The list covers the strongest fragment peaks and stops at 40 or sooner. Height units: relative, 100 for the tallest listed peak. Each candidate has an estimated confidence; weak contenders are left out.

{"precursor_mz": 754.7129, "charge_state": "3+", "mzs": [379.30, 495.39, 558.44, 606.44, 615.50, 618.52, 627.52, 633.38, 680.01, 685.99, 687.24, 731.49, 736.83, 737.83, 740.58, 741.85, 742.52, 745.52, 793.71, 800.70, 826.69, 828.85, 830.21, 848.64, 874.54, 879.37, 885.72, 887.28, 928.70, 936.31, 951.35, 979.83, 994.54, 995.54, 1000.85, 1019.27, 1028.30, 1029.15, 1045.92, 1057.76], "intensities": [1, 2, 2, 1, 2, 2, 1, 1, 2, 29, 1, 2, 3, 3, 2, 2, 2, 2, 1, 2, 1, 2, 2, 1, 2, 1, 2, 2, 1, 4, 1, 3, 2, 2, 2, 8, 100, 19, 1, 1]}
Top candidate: AK(+8)PSTLTDGYYETSIHSFTK(+8)
Chance of being right: 99%
Chemical formula: C89[13C]12H152N20[15N]4O34
Explained intensity: 63%
Bonds covered: 5 of 19
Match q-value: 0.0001
Organism: Staphylococcus aureus
Measured neutral mass: 2261.117 Da
Fragment annotation:
885.72 → y15²⁺
936.31 → y16²⁺
979.83 → y17²⁺
1028.30 → y18²⁺
685.99 → y18³⁺
887.28 → b16²⁺

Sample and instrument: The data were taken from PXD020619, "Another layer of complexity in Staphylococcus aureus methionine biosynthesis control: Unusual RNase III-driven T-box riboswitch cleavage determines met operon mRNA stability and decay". Sample from Staphylococcus aureus subsp. aureus str. Newman. Experimental condition: strain: Newman; material: cells; medium: chemically defined medium without methionine; treatment: methionine addition after methionine deprivation; dose: 10 mM methionine. The sample was digested using trypsin. Low-resolution MS/MS; allow 0.5 m/z on fragment masses.